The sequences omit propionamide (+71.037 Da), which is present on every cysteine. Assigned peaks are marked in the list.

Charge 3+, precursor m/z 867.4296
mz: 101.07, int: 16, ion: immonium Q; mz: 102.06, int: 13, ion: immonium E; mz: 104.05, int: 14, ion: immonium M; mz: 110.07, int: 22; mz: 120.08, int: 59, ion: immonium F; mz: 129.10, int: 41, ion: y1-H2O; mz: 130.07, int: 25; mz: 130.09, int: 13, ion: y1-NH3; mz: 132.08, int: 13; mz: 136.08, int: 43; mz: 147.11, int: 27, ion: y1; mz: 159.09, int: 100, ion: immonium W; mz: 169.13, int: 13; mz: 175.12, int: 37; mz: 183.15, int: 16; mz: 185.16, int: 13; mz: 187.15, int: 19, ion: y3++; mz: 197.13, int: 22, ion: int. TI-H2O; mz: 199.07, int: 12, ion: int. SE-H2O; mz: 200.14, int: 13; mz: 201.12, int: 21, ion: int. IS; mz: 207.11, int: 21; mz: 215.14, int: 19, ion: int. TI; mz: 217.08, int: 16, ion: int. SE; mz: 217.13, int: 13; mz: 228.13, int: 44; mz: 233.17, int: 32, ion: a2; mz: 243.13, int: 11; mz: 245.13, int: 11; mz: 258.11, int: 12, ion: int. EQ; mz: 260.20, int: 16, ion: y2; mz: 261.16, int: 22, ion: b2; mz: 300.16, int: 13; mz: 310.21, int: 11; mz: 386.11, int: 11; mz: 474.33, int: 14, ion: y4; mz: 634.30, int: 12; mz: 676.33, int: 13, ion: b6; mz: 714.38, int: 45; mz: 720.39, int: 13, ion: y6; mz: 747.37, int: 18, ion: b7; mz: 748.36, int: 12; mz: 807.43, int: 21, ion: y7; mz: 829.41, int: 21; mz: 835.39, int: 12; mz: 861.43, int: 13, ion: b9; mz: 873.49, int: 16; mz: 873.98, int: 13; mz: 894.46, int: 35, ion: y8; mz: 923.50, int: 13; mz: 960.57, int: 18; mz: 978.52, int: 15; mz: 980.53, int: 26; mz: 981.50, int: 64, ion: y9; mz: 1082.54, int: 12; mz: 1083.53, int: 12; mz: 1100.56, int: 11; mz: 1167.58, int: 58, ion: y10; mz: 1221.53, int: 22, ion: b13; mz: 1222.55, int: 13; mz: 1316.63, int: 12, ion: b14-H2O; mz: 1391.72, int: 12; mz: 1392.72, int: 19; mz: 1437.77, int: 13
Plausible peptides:
* FISEQAAGGTSGDLVWSSSMDTILK (prob. 90%)
Formula: C113H178N28O40S; Error: +7.4 ppm; Cleavages seen: 14 of 24; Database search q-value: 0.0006

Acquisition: Digestion of the proteins employed trypsin. Spectrometer: Q Exactive.